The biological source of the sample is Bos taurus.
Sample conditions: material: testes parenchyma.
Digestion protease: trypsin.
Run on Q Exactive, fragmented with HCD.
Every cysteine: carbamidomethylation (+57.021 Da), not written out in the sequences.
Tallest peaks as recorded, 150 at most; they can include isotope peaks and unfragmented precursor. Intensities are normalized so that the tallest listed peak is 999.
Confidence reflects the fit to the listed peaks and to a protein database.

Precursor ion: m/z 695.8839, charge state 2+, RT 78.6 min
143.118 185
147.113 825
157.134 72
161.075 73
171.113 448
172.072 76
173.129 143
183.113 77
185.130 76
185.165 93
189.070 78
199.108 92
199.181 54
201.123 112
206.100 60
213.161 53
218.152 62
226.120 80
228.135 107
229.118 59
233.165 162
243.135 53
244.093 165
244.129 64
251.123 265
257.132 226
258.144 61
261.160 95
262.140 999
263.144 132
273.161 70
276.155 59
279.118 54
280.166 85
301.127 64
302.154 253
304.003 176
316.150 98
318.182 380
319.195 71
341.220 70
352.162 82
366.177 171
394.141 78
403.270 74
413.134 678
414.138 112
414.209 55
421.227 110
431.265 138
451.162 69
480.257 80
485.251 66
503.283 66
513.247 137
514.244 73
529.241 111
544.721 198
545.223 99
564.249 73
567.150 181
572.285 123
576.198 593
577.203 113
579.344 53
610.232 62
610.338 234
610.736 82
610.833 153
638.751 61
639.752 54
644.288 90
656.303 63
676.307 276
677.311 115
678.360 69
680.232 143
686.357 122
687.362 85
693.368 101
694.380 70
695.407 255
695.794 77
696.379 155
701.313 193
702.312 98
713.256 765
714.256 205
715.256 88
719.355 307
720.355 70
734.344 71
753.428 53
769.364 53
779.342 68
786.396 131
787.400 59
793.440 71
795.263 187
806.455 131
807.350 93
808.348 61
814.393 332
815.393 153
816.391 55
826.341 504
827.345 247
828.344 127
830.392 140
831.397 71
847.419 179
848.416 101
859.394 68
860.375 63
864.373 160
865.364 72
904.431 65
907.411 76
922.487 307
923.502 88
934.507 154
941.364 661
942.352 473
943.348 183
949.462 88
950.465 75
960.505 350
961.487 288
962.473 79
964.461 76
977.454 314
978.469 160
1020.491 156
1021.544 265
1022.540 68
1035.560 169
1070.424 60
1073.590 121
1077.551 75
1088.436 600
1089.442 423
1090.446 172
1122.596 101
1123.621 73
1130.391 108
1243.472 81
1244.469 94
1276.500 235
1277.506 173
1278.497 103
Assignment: GIFIIQSENLEK [99%]
Modified residues: none; Chemical formula: C63H103N15O20; Calculated mass: 1389.7504 Da; Precursor mass error: +2.1 ppm; Bond coverage: 8 of 11; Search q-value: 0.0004; Protein match: Secretory phospholipase A2 receptor (PLA2R1, P49259); Protein positions: 39-50; Species: Bos taurus
Explained peaks: 143.12 a2, 147.11 y1, 171.11 b2, 258.14 y2-H2O, 276.16 y2, 318.18 b3, 403.27 a4, 431.27 b4, 503.28 y4, 719.36 y6, 720.36 y6 13C, 830.39 y7-NH3, 831.40 y7-NH3 13C, 847.42 y7, 848.42 y7 13C, 960.51 y8, 1073.59 y9